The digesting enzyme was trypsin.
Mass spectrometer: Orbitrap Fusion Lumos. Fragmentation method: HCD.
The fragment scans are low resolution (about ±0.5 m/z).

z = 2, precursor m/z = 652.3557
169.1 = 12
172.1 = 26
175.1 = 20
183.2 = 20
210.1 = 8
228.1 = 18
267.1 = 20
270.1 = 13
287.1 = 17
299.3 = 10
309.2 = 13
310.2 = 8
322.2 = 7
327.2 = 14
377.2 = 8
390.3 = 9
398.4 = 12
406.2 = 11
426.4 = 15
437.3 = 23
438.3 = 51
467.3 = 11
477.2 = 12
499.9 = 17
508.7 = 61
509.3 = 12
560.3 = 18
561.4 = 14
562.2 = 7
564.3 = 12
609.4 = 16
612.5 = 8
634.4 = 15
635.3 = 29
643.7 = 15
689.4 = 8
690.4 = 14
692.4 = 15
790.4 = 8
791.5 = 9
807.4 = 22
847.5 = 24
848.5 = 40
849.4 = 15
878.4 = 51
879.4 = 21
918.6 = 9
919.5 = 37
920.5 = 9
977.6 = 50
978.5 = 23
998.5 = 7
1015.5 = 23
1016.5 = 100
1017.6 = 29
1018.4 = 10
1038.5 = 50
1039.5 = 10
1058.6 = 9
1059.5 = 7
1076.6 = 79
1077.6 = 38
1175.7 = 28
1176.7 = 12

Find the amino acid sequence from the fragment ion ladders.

For the precursor at m/z 652.3557 in charge state 2+, the neutral mass is 1302.697 Da.

y ions read from the C-terminal end; the starting point is water plus a proton (19.018):
y? 406.2: +387.2 = residues left unassigned
y? 477.2: +71.0 = A
y? 564.3: +87.1 = S
y? 692.4: +128.1 = K/Q
y? 807.4: +115.0 = D
y? 878.4: +71.0 = A
y? 977.6: +99.2 = V
y? 1076.6: +99.0 = V
y? 1175.7: +99.1 = V
From the final y ion to the full peptide (MH+): 128.0 = K/Q

In the b series, reading runs from the N-terminus and begins at a proton (1.007):
b2 228.1: +227.1 = possibly A + R, or K/Q + V, or L/I + N (order not shown)
b3 327.2: +99.1 = V
b4 426.4: +99.2 = V
b? 612.5: +186.1 = possibly W, or A + D, or E + G, or S + V (order not shown)
b? 1058.6: +446.1 = residues left unassigned
From the final b ion to the whole peptide (MH+ minus water): 227.1 = possibly A + R, or K/Q + V, or L/I + N (order not shown)

Joining the ladders at b 1058.6 and y 406.2: 160.1 = C(+57.02)

Partial sequence: (K/Q)VVVAD(K/Q)SAC[+57.0215]<gap 227.1>.

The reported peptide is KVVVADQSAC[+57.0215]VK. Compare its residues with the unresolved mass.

- VK: calculated 227.163, observed 227.1
Calculated mass 1302.697 Da; observed 1302.697 Da.

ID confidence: 0.99
Peak assignments: 210.1 (b2-H2O), 228.1 (b2), 299.3 (a3), 309.2 (b3-H2O), 327.2 (b3), 398.4 (a4), 406.2 (y3), 426.4 (b4), 477.2 (y4), 564.3 (y5), 612.5 (b6), 643.7 (parent-H2O(2+)), 692.4 (y6), 790.4 (y7-NH3), 807.4 (y7), 878.4 (y8), 879.4 (y8 isotope), 977.6 (y9), 978.5 (y9 isotope), 1058.6 (b10), 1076.6 (y10), 1077.6 (y10 isotope), 1175.7 (y11), 1176.7 (y11 isotope)